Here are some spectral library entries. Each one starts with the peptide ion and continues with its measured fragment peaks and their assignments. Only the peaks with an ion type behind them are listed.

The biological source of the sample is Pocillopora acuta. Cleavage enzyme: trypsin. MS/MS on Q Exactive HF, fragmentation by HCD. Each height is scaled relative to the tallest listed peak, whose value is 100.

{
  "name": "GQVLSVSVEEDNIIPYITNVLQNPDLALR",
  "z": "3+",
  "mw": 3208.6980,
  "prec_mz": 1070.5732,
  "data": [[233.128,19,"int PY-CO"],[261.123,36,"int PY"],[285.155,32,"b(3)"],[288.203,11,"y(2)"],[315.166,7,"int TNV"],[343.160,5,"int DNI"],[359.240,13,"y(3)"],[374.207,20,"int IPY"],[398.241,8,"b(4)"],[428.250,6,"int QVLS"],[453.245,22,"int LQNP"],[472.324,29,"y(4)"],[475.256,9,"int PYIT"],[485.273,7,"b(5)"],[566.330,14,"b(6)-H2O"],[584.340,9,"b(6)"],[589.298,13,"int PYITN"],[653.355,6,"b(7)-H2O"],[684.404,65,"y(6)"],[688.367,35,"int PYITNV"],[781.422,7,"y(7)-NH3"],[798.447,58,"y(7)"],[855.473,6,"y(15)-NH3++"],[863.981,13,"y(15)++"],[908.498,5,"y(8)-H2O"],[909.486,12,"y(8)-NH3"],[926.506,62,"y(8)"],[1022.561,5,"y(9)-NH3"],[1028.516,4,"b(10)"],[1039.589,100,"y(9)"],[1138.660,23,"y(10)"],[1143.556,6,"b(11)"],[1235.672,5,"y(11)-NH3"],[1239.588,6,"b(12)-H2O"],[1252.698,29,"y(11)"],[1257.596,13,"b(12)"],[1336.709,9,"y(12)-NH3"],[1352.679,8,"b(13)-H2O"],[1353.745,56,"y(12)"],[1370.682,21,"b(13)"],[1465.761,8,"b(14)-H2O"],[1483.776,13,"b(14)"],[1629.887,6,"y(14)"],[1709.925,18,"y(15)-NH3"],[1726.951,100,"y(15)"]]
}
Estimated confidence: very strong